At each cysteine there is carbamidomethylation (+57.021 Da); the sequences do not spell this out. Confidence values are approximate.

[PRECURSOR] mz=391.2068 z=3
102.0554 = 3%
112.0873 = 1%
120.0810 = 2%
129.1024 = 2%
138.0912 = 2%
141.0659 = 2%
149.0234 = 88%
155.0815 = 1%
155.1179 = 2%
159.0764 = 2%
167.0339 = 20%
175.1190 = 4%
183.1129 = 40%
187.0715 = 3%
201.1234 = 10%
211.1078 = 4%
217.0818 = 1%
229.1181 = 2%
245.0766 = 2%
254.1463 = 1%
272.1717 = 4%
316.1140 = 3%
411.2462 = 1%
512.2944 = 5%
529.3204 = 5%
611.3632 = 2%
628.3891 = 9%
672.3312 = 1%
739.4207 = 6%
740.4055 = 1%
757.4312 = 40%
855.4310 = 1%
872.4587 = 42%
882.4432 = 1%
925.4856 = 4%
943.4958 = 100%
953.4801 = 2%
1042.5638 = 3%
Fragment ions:
| m/z | ion |
|---|---|
| 943.50 | y8 |
| 872.46 | y7 |
| 757.43 | y6 |
| 201.12 | a2 |
| 628.39 | y5 |
| 739.42 | y6-18 |
| 512.29 | y4-17 |
| 529.32 | y4 |
| 211.11 | b2-18 |
| 925.49 | y8-18 |
| 175.12 | y1 |
| 272.17 | y2 |
| 187.07 | internal AD |
| 316.11 | internal ADE |
| 102.06 | a1 |
| 1042.56 | y9 |
| 611.36 | y5-17 |
| 245.08 | internal DE |
| 159.08 | internal AD-28 |
| 229.12 | b2 |
| 217.08 | internal DE-28 |
| 411.25 | y3-17 |
| 740.41 | y6-17 |
| 855.43 | y7-17 |
| 112.09 | imm(R-17) |
Hits: {"EVADEVTRPR": "99%"}
Calculated monoisotopic mass: 1170.5993 Da | Precursor error: -0.6 ppm | Matched intensity: 61% | Measured neutral mass: 1170.599 Da | Order not shown by the fragments: T7-R8

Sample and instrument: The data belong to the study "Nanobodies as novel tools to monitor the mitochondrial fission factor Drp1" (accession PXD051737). Sample organism: Homo sapiens. Sample conditions: strain: HEK293; material: cell lysate pull-down (bound fraction); extract: nanotrap immunoprecipitation. Digestion of the proteins employed trypsin. The spectra were recorded on Q Exactive HF. Peaks come from MaxQuant's processed lists, in which most multiply charged fragments are given as 1+.